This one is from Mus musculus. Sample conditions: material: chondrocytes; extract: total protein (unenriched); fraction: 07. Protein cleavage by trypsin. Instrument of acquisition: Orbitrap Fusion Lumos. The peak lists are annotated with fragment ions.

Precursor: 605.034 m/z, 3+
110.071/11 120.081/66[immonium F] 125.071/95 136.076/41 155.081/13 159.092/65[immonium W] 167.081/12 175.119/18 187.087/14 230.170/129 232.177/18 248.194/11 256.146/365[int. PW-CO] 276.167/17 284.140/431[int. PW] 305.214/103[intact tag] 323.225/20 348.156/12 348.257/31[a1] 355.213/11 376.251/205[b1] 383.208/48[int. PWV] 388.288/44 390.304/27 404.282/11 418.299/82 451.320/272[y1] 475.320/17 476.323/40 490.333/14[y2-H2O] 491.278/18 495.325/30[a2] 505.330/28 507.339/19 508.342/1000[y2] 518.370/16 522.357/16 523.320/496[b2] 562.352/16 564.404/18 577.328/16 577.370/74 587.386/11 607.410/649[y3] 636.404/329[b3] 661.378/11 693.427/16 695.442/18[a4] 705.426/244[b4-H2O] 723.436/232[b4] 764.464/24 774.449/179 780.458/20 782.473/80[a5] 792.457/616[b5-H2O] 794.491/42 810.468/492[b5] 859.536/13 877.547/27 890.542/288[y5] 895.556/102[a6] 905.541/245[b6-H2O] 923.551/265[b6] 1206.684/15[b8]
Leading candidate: (tmtpro)-AFLSSLPWVGK(tmtpro) 99%
Modifications: a TMTpro tag on the N-terminus and a TMTpro tag on K11
Share of listed intensity explained: 85%
Bond coverage: 9 of 10
Taxon: Mus musculus
Observed mass: 1812.080 Da
Residues whose order the peaks leave open: P7-W8